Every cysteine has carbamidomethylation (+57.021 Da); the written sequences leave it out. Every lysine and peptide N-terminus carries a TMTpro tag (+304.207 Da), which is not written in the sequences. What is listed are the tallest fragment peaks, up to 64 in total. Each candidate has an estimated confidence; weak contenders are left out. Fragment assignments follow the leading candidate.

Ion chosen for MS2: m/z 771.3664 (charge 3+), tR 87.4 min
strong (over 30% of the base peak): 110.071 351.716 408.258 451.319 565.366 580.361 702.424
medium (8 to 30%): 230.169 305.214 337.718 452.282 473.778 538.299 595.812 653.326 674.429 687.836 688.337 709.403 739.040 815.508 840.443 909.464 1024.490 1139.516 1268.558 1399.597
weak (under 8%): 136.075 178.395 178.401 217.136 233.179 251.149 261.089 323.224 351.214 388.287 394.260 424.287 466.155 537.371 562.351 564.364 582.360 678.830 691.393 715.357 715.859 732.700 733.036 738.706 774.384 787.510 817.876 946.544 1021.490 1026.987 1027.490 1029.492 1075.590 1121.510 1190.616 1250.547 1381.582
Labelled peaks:
y1: 451.319
y2: 580.361
y3: 709.403
y4: 840.443
b1: 452.282
b2: 565.366
b3: 702.424
b3++: 351.716
b4: 815.508
b4++: 408.258
b5: 946.544
b5++: 473.778
b6: 1075.590
b6++: 538.299
b7: 1190.616
b7++: 595.812
b8++: 653.326
y2-H2O: 562.351
y3-H2O: 691.393
y5-H3PO4: 909.464
y6-H3PO4: 1024.490
y7-H3PO4: 1139.516
y8-H3PO4: 1268.558
y9-H3PO4: 1399.597
b9-H3PO4++: 687.836
b11-H3PO4++: 817.876
a1: 424.287
a2: 537.371
a3: 674.429
a4: 787.510
precursor-H3PO4+++: 738.706
int(LH): 251.149
int(ME): 261.089
H immonium: 110.071
cleaved tag: 305.214
b9-H3PO4++ isotope: 688.337
precursor-H3PO4+++ isotope: 739.040
Sequence: FLHIMEDDS(+79.97)MEEK (prob. 99%)
Molecular formula: C85[13C]14H157N18[15N]4O34PS2
Share of listed intensity explained: 86%
Cleavages seen: 12 of 12
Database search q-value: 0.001
Source protein: Lysine-specific demethylase 5A (KDM5A, P29375)
Residues: 1480-1492
Taxon: Homo sapiens
Precursor neutral mass: 2311.077 Da
Order not fixed by the main ion series: none

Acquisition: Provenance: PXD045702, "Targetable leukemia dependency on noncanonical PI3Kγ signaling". The sample was sourced from Homo sapiens. Recorded for this sample: extract: phosphopeptide enrichment (Fe-NTA). Digest: trypsin. Fragmentation: HCD; instrument: Orbitrap Fusion Lumos.